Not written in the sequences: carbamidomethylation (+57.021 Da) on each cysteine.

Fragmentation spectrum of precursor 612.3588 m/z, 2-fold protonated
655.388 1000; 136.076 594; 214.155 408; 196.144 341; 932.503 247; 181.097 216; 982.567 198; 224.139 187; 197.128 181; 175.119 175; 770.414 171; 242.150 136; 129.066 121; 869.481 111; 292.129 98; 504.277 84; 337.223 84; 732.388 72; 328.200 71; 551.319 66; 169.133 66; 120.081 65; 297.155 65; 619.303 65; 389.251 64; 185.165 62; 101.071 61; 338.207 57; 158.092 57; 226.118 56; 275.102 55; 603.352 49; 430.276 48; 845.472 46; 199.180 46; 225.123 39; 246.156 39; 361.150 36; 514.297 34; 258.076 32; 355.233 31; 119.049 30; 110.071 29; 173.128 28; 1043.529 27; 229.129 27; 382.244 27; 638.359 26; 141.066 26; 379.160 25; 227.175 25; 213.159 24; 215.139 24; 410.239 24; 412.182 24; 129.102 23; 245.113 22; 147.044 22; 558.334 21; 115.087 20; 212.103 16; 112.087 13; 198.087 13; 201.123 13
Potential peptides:
1. QILVDPQAIAR (high)
Molecular formula: C54H94N16O16 | Calculated monoisotopic mass: 1222.7034 Da | Mass error: -0.3 ppm | Precursor neutral mass: 1222.703 Da | Cleavage: one end was not made by the enzyme | Residues whose order the peaks leave open: Q1-I2, A8-I9
Matched peaks: [(175.119, "y1"), (246.156, "y2"), (430.276, "y4"), (558.334, "y5"), (655.388, "y6"), (328.200, "y6(2+)"), (770.414, "y7"), (869.481, "y8"), (982.567, "y9"), (242.150, "b2"), (355.233, "b3"), (158.092, "y1-17"), (229.129, "y2-17"), (638.359, "y6-17"), (224.139, "b2-18"), (225.123, "b2-17"), (337.223, "b3-18"), (338.207, "b3-17"), (551.319, "b5-18"), (101.071, "a1"), (214.155, "a2"), (603.352, "p-18(2+)"), (185.165, "int. LV-28"), (199.180, "int. IL-28"), (213.159, "int. LV"), (226.118, "int. PQ"), (227.175, "int. IL"), (297.155, "int. PQA"), (410.239, "int. PQAI"), (412.182, "int. DPQA"), (112.087, "immonium R-17")]

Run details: organism=Synechococcus elongatus PCC 7942 = FACHB-805. Enzymatic digestion was performed using trypsin. Source instrument: Q Exactive.